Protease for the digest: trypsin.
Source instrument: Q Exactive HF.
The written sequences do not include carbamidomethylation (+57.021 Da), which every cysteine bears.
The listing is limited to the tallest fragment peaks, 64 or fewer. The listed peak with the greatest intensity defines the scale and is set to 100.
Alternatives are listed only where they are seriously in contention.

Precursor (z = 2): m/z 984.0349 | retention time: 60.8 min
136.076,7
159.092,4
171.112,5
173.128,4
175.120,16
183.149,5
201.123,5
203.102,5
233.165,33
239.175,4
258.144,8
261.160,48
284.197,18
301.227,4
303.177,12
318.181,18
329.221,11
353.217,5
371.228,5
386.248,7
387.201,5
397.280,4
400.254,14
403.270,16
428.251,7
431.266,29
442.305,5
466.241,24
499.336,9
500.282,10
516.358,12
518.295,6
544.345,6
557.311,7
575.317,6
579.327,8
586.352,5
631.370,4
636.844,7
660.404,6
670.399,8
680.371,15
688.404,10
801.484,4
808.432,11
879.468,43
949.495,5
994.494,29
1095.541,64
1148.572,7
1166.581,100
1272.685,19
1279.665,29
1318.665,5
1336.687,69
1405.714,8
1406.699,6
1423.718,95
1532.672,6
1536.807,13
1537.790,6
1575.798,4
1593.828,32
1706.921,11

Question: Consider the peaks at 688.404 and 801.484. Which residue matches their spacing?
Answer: The spacing comes out at 113.080. That corresponds to leucine or isoleucine (L/I), residue mass 113.084.

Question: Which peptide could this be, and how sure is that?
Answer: LFIGLSGLATDAQTLYQR - very high, 99%

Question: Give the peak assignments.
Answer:
  136.076 Imm-Y
  171.112 internal IG
  173.128 internal LS-CO
  175.120 y1
  201.123 internal LS
  233.165 a2
  258.144 internal GLS
  261.160 b2
  284.197 internal IGL
  303.177 y2
  318.181 internal FIG
  371.228 internal IGLS
  403.270 a4
  431.266 b4
  466.241 y3
  516.358 a5
  544.345 b5
  579.327 y4
  660.404 a7
  670.399 b7-H2O
  680.371 y5
  688.404 b7
  801.484 b8
  808.432 y6
  879.468 y7
  994.494 y8
  1095.541 y9
  1148.572 y10-H2O
  1166.581 y10
  1279.665 y11
  1318.665 y12-H2O
  1336.687 y12
  1405.714 y13-H2O
  1406.699 y13-NH3
  1423.718 y13
  1536.807 y14
  1575.798 y15-H2O
  1593.828 y15
  1706.921 y16

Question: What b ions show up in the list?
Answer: b2, b4, b5, b7 and b8.

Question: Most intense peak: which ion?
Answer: That's y10 at m/z 1166.581, in other words the last 10 residues (ATDAQTLYQR), charge 1+.